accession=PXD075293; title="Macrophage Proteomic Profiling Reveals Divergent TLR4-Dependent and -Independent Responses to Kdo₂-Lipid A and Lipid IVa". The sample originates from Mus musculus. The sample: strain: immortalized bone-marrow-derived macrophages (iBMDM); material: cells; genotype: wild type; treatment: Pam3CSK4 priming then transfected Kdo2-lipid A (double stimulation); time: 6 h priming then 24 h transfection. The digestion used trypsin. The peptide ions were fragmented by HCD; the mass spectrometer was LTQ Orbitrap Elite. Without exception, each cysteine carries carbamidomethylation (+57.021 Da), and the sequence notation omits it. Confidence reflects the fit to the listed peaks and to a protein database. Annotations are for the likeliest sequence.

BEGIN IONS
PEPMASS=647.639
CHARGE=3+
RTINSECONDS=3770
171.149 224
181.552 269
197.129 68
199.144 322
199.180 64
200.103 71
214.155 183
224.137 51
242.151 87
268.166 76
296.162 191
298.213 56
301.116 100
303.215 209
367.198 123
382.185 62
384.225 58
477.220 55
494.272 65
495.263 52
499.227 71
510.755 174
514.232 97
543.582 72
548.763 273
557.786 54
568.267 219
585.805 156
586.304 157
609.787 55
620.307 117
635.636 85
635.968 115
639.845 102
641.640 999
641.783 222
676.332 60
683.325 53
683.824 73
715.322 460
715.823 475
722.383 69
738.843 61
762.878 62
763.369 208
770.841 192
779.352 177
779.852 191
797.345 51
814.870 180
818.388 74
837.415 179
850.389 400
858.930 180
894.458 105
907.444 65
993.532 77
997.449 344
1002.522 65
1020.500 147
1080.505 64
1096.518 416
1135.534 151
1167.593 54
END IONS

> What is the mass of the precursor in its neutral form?
Neutral mass: 1939.895 Da; formula: (m/z − 1.00728) × 3.

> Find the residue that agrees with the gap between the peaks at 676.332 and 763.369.
Measured gap 87.037 versus residue mass 87.032: a match to serine (S).

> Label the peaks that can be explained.
303.22 y2 | 676.33 y5 | 763.37 y6 | 382.19 y6^2 | 1020.50 y9 | 510.76 y9^2 | 1135.53 y10 | 568.27 y10^2 | 641.78 y11^2 | 715.32 y12^2 | 779.35 y13^2 | 814.87 y14^2 | 543.58 y14^3 | 850.39 y15^2 | 242.15 b2 | 384.23 b4 | 609.79 y11-CH4SO^2 | 683.33 y12-CH4SO^2 | 770.84 y13-NH3^2 | 818.39 y15-CH4SO^2 | 224.14 b2-H2O | 296.16 b3-NH3 | 367.20 b4-NH3 | 494.27 b5-H2O | 495.26 b5-NH3 | 214.16 a2 | 641.64 precursor-H2O^3 | 200.10 int. AQ | 683.82 y12-CH4SO^2 isotope | 715.82 y12^2 isotope | 779.85 y13^2 isotope

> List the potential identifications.
QLAAQFM(+15.99)N(+0.98)GSLSEEDKR
Confidence: 0.99